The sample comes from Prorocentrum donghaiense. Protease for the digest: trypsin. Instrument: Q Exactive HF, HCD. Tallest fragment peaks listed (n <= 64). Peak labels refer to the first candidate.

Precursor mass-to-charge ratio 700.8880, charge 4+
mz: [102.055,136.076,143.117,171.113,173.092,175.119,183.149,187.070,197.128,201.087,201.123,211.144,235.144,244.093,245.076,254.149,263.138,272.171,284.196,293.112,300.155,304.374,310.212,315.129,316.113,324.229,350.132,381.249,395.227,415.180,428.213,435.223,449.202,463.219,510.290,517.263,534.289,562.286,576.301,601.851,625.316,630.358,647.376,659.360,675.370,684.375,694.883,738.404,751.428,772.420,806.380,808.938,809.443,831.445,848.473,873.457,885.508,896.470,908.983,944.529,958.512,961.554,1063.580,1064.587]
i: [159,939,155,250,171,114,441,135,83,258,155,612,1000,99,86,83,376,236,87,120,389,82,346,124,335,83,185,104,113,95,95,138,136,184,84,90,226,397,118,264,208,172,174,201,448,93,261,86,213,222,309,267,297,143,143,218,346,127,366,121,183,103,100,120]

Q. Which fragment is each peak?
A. 235.144 [a2], 136.076 [Y immonium], 211.144 [int(LP)], 675.370 [b6], 183.149 [int(LP-28)], 562.286 [b5], 300.155 [int(EGI)], 263.138 [b2], 908.983 [y16^2], 310.212 [int(PLV)], 885.508 [b8], 316.113 [int(AED)], 809.443 [y14^2 M+1], 808.938 [y14^2], 601.851 [y10^2], 694.883 [y12^2], 201.087 [int(AE)], 171.113 [int(GI)], 272.171 [y2], 534.289 [a5], 772.420 [b7], 873.457 [y15^2], 751.428 [y13^2], 625.316 [int(PLVAED)], 659.360 [y11^2], 350.132 [int(YEG)], 463.219 [int(YEGI)], 958.512 [y17^2], 647.376 [a6], 173.092 [int(AT)], 102.055 [E immonium], 143.117 [int(GI-28)], 831.445 [y7-17], 848.473 [y7], 449.202 [b4], 187.070 [int(EG)], 315.129 [int(ADQ)], 944.529 [y8-17], 293.112 [int(YE)], 175.119 [y1], 381.249 [int(GILP)], 961.554 [y8], 1063.580 [y19^2], 244.093 [int(DQ)], 415.180 [int(VAED)], 428.213 [int(IADQ)], 684.375 [y6-17], 284.196 [int(GIL)], 245.076 [int(ED)], 510.290 [int(PLVAE)], 324.229 [int(ILP)]

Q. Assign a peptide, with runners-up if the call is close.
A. VYEGILPLVAEDIADQIIFATTRPR
Probability: 0.99